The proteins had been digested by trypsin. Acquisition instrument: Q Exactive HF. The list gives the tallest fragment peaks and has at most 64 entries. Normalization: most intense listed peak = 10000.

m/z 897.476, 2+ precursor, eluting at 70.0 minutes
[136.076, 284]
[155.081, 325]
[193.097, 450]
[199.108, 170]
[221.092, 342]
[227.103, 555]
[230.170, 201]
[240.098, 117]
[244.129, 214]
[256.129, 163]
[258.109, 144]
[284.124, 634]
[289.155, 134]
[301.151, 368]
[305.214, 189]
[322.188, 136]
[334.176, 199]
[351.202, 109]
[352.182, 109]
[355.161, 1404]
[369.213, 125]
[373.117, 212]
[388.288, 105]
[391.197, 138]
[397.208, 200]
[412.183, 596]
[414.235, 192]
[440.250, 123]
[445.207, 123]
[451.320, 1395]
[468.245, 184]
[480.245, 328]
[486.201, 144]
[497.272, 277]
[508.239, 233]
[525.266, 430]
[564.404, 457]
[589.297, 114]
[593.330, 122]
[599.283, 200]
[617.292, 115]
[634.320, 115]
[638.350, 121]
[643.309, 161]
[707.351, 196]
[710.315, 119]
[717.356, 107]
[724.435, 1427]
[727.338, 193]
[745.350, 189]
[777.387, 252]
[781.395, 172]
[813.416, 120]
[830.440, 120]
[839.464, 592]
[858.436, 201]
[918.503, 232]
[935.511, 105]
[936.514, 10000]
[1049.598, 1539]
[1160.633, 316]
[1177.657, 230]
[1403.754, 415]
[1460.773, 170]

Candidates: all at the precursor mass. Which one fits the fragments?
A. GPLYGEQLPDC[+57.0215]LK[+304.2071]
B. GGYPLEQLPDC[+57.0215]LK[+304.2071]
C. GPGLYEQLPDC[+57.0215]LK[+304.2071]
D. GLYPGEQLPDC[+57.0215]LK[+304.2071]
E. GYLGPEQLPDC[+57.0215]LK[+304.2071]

(E)

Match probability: 99%
Fragment assignments: 936.514 y5; 1049.598 y6; 724.435 y3; 355.161 internal PEQ; 451.320 y1; 284.124 internal GPE; 412.183 internal GPEQ; 839.464 y4; 227.103 internal PE; 564.404 y2; 193.097 a2; 1403.754 y9; 221.092 b2; 155.081 internal GP; 1160.633 y7-NH3; 136.076 imm(Y); 918.503 y5-H2O; 1177.657 y7; 373.117 internal PDC[+57.0215]; 858.436 b8; 397.208 internal LGPE; 599.283 b6-H2O; 334.176 b3; 727.338 b7-H2O; 305.214 cleaved tag; 745.350 b7; 468.245 internal PEQL; 199.108 internal PE-CO; 1460.773 y10; 258.109 internal EQ; 486.201 internal LPDC[+57.0215]; 391.197 b4; 830.440 a8; 240.098 internal EQ-H2O; 617.292 b6; 589.297 a6; 717.356 a7